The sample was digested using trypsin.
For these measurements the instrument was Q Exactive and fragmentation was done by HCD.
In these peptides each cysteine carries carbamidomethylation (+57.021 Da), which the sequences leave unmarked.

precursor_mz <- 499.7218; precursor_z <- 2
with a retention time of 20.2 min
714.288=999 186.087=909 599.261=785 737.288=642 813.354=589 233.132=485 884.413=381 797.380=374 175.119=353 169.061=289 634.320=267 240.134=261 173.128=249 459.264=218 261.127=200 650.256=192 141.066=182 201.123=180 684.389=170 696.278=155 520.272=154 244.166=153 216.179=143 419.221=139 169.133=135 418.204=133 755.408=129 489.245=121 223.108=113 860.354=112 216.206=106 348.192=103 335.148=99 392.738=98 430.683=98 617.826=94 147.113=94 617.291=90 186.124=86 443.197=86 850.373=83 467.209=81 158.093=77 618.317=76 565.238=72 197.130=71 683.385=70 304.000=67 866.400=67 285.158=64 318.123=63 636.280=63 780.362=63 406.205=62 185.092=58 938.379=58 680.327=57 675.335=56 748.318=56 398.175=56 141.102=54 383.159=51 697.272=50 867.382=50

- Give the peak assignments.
  y1 (175.119), y2 (335.148), y4 (599.261), y5 (714.288), y6 (813.354), b2 (186.087), b3 (285.158), y2-NH3 (318.123), y5-H2O (696.278), y6-H2O 2+ (398.175), b2-NH3 (169.061), b4-NH3 (383.159), a2 (158.093)

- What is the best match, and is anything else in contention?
  ANVDTYCR
Chance of being right: 0.99
Looks chimeric with: LSYNTASNK, 2+, precursor 499.25. Ions: y1 (147.113), b2 (201.123), y5 (520.272), y6 (634.320), y7 (797.380), y8 (884.413)